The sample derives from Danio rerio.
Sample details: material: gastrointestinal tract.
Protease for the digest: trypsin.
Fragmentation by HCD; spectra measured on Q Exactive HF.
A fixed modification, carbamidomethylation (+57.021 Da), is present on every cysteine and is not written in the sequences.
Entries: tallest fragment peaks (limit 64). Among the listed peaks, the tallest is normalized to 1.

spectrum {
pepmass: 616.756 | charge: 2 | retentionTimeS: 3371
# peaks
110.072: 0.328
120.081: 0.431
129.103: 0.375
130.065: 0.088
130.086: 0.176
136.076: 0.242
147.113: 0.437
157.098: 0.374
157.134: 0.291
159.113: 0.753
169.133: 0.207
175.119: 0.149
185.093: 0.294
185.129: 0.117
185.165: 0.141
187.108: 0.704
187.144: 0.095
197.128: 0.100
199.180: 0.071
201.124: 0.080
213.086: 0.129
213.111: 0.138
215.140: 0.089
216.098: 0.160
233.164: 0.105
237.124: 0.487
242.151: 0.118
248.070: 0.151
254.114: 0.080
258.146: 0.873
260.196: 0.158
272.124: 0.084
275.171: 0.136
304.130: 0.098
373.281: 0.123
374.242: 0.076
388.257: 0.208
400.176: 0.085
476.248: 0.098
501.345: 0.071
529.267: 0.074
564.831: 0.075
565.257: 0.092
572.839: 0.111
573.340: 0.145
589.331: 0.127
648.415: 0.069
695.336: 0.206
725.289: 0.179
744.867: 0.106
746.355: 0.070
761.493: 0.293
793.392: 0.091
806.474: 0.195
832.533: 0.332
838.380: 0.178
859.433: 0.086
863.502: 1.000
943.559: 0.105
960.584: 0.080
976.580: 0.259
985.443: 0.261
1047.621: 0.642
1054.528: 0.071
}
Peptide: SCFLCMVCR
Chance of being right: 90%
Modifications: only the fixed ones
Molecular formula: C49H81N15O14S4
Calculated mass: 1231.4970 Da
Bond coverage: 5 of 8
Neutral mass: 1231.497 Da
Order not shown by the fragments: S1-C2, M6-C8
Marked peaks:
| m/z | ion |
|---|---|
| 120.081 | imm. F |
| 175.119 | y1 |
| 248.070 | b2 |
| 565.257 | y4 |
| 725.289 | y5 |
| 838.380 | y6 |
| 985.443 | y7 |
Apparently also in the isolation window: SVALGGTFIIQK/2 at m/z 617.36, with y1 147.113, b2 187.108, b3 258.146, y2 275.171, y3 388.257, y7 806.474, y8 863.502, y9 976.580, y10 1047.621